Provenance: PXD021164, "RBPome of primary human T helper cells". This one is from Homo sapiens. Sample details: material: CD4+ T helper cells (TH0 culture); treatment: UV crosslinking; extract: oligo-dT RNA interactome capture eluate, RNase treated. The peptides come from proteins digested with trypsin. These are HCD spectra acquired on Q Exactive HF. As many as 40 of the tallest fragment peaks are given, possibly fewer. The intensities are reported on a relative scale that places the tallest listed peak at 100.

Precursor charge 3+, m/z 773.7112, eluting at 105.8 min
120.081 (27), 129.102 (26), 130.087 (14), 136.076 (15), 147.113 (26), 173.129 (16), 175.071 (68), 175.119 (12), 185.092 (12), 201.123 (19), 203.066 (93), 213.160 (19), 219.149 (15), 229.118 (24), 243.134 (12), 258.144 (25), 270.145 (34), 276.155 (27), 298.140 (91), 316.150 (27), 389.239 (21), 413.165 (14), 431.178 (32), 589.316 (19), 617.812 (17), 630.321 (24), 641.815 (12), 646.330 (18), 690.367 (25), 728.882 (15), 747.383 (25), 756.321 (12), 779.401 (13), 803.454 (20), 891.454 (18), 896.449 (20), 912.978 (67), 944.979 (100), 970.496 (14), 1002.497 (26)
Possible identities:
* DSLDPSFTH(cam)AM(ox)QLLTAEIEK (prob. 0.70)
* other (prob. 0.30)
Measured neutral mass: 2318.112 Da
Ion assignments:
- y16++, 944.979
- b2, 203.066
- b3-H2O, 298.140
- a2, 175.071
- y16-CH4SO++, 912.978
- b4, 431.178
- immonium F, 120.081
- b3, 316.150
- y2, 276.155
- y1, 147.113
- y1-H2O, 129.102
- y17++, 1002.497
- y6, 690.367
- y2-H2O, 258.144
- internal LD, 229.118
- y3, 389.239
- y7, 803.454
- y15++, 896.449
- internal SL, 201.123
- y5, 589.316
- internal SL-CO, 173.129
- y12++, 728.882
- y17-CH4SO++, 970.496
- y1-NH3, 130.087
- b4-H2O, 413.165
- y13++, 779.401
- internal EI, 243.134
- internal PS, 185.092